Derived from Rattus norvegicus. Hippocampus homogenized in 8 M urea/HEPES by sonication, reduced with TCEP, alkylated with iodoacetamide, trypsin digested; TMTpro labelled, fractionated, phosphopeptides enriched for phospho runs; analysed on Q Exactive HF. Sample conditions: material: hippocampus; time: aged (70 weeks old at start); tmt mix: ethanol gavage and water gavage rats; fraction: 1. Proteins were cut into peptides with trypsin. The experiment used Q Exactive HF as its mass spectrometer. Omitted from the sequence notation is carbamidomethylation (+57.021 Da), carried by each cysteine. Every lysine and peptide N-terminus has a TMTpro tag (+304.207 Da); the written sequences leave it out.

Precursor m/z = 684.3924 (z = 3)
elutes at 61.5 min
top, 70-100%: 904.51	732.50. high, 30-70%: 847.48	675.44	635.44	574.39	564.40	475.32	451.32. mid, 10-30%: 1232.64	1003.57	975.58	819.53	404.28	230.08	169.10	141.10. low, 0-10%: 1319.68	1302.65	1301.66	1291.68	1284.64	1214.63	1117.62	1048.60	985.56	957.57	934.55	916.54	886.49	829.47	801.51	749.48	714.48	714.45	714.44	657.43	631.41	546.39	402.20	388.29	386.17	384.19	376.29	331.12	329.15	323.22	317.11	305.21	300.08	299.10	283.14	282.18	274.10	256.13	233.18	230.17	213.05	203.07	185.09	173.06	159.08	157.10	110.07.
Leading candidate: VAVTGDGVNDSPALK (confident)
Molecular formula: C77[13C]14H153N19[15N]4O29; Monoisotopic mass: 2050.1556 Da; Intensity explained: 93%; Measured neutral mass: 2050.155 Da; Order not shown by the fragments: G5-D6
Peak annotations: 451.32 = y1, 564.40 = y2, 635.44 = y3, 732.50 = y4, 819.53 = y5, 934.55 = y6, 1048.60 = y7, 404.28 = b1, 475.32 = b2, 574.39 = b3, 675.44 = b4, 847.48 = b6, 904.51 = b7, 1003.57 = b8, 1117.62 = b9, 1232.64 = b10, 1319.68 = b11, 714.48 = y4-H2O, 801.51 = y5-H2O, 916.54 = y6-H2O, 657.43 = b4-H2O, 714.45 = b5-H2O, 829.47 = b6-H2O, 886.49 = b7-H2O, 985.56 = b8-H2O, 1214.63 = b10-H2O, 1301.66 = b11-H2O, 1302.65 = b11-NH3, 376.29 = a1, 546.39 = a3, 975.58 = a8, 1291.68 = a11, 141.10 = int(PA-CO), 157.10 = int(GV), 159.08 = int(TG), 169.10 = int(PA), 173.06 = int(GD), 185.09 = int(SP), 203.07 = int(DS), 230.08 = int(ND), 256.13 = int(SPA), 274.10 = int(TGD), 282.18 = int(PAL), 299.10 = int(NDS-H2O), 317.11 = int(NDS), 329.15 = int(VND), 331.12 = int(TGDG), 386.17 = int(DGVN), 305.21 = tag ion